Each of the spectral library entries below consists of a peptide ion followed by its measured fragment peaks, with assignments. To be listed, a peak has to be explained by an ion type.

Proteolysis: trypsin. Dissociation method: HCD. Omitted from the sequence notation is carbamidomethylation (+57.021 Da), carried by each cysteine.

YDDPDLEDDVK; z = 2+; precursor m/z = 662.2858
129.103 10 y1-H2O
136.076 100 imm Y
147.113 10 y1
246.181 15 y2
251.103 19 a2
279.098 15 b2
394.126 11 b3
476.236 8 y4
605.279 8 y5
685.269 9 PDLEDD internal
718.363 10 y6
833.387 9 y7
930.442 30 y8
1045.464 9 y9
Conf.: 99%

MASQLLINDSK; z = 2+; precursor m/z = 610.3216
86.097 100 imm L/I
101.072 44 imm Q
104.053 86 imm M
129.103 35 y1-H2O
130.086 15 y1-NH3
147.113 25 y1
175.090 99 a2
199.181 11 LL-CO internal
203.085 73 b2
216.098 66 SQ internal
227.176 14 LL internal
228.135 24 IN internal
234.145 54 y2
269.125 11 ASQ-H2O internal
287.136 11 ASQ internal
290.116 13 b3
329.183 33 SQL internal
349.172 23 y3
446.189 11 y4-NH3
463.215 63 y4
576.300 63 y5
689.384 79 y6
802.468 57 y7
913.501 14 y8-NH3
1017.559 30 y9
1088.598 14 y10
Conf.: 99%